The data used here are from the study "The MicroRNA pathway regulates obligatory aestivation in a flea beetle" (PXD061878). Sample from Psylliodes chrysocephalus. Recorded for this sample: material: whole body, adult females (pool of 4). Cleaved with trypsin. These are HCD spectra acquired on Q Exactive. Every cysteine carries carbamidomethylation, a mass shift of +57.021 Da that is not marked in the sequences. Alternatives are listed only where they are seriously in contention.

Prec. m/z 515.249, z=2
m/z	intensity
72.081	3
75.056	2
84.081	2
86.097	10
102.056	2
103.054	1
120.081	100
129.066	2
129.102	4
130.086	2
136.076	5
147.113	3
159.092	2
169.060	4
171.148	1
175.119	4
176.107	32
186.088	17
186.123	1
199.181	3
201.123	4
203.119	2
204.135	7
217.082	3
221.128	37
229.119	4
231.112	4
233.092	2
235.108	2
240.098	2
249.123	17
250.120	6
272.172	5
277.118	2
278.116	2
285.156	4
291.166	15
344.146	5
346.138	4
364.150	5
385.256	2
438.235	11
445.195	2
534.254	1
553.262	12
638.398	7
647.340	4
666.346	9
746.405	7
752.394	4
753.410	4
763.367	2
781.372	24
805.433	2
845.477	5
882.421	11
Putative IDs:
- FTDIDFSGK	99%
Mods: none
Chemical formula: C47H68N10O16
Bond coverage: 8 of 8
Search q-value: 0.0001
Protein match: NADH-ubiquinone oxidoreductase 75 kDa subunit, mitochondrial (PSYICH_LOCUS8781, A0A9P0D0V9)
Position in protein: 158-166
Organism: Psylliodes chrysocephalus
Residues the ladder does not order: none
Ions assigned: 120.081 (F immonium), 221.128 (a2), 781.372 (y7), 249.123 (b2), 291.166 (y3), 553.262 (y5), 438.235 (y4), 882.421 (y8), 86.097 (L/I immonium), 666.346 (y6), 204.135 (y2), 364.150 (b3), 344.146 (int(DID)), 231.112 (b2-H2O), 201.123 (int(DI-CO)), 229.119 (int(DI)), 346.138 (b3-H2O), 129.102 (y1-H2O), 217.082 (int(TD)), 147.113 (y1), 84.081 (K-NH3 immonium), 130.086 (y1-NH3), 235.108 (int(FS)), 445.195 (int(TDID)), 763.367 (y7-H2O), 186.123 (y2-H2O)